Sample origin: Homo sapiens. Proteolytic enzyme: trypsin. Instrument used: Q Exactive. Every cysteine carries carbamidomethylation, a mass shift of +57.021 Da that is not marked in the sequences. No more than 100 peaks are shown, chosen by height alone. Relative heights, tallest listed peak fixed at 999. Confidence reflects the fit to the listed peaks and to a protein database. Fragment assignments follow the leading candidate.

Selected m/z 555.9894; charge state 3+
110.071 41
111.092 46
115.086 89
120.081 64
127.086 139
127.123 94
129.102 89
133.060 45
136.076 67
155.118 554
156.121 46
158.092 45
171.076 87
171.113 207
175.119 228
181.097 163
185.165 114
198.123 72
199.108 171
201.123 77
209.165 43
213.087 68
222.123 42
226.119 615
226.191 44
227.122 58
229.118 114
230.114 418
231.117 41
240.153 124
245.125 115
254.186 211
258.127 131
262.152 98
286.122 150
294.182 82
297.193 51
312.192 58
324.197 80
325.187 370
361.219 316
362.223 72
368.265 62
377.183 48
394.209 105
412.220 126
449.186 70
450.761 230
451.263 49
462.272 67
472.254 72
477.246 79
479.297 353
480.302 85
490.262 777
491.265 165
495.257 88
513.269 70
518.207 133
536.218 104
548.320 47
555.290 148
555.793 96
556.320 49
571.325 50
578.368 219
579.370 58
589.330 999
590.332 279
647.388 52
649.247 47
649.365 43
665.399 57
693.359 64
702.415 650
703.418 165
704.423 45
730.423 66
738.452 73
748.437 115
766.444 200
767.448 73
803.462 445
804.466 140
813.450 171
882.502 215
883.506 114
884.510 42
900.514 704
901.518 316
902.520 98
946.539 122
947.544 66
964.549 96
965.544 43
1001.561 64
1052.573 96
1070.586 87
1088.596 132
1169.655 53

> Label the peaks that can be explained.
127.12: a1, 155.12: b1, 156.12: b1 isotope, 158.09: y1-NH3, 171.11: TP-CO internal, 175.12: y1, 181.10: TP-H2O internal, 198.12: PQ-CO internal, 199.11: TP internal, 201.12: VE-CO internal, 226.12: PQ internal, 226.19: a2, 227.12: PQ internal isotope, 229.12: VE internal, 240.15: b4 2+, 245.13: y2-NH3, 254.19: b2, 262.15: y2, 294.18: PTL-H2O internal, 312.19: PTL internal, 324.20: b6-H2O 2+, 325.19: VPQ internal, 361.22: y3, 362.22: y3 isotope, 412.22: PQVS internal, 450.76: y8 2+, 451.26: y8 2+ isotope, 462.27: b4-NH3, 472.25: y4-H2O, 479.30: b4, 480.30: b4 isotope, 490.26: y4, 491.27: y4 isotope, 513.27: PQVST internal, 571.33: y5-H2O, 578.37: b5, 579.37: b5 isotope, 589.33: y5, 590.33: y5 isotope, 647.39: b6-H2O, 649.37: y12-H2O 2+, 665.40: b6, 702.42: y6, 703.42: y6 isotope, 704.42: y6 2nd isotope, 738.45: a7, 748.44: b7-H2O, 766.44: b7, 767.45: b7 isotope, 803.46: y7, 804.47: y7 isotope, 882.50: y8-H2O, 883.51: y8-H2O isotope, 884.51: y8-H2O 2nd isotope, 900.51: y8, 901.52: y8 isotope, 902.52: y8 2nd isotope, 946.54: b9-H2O, 947.54: b9-H2O isotope, 964.55: b9, 965.54: b9 isotope, 1001.56: y9, 1070.59: y10-H2O, 1088.60: y10, 1169.66: y11-H2O

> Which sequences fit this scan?
1) [Delta:H(2)C(2)]-KVPQVSTPTLVEVSR (90%)

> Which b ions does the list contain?
b1, b2, b4, b5, b6, b7 and b9.

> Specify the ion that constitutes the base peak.
The m/z 589.330 peak is y5, meaning the last 5 residues (VEVSR), charge 1+.